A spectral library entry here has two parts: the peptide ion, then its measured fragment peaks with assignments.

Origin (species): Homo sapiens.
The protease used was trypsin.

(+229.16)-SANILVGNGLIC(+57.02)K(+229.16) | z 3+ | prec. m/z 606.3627
536.306  100 "y2", 728.453  94 "b5",
615.367  90 "b4", 502.283  84 "b3",
649.390  79 "y3", 376.276  33 "y1",
827.516  21 "b6", 230.171  19 "tag ion",
694.269  18, 155.768  16
Confidence: 0.99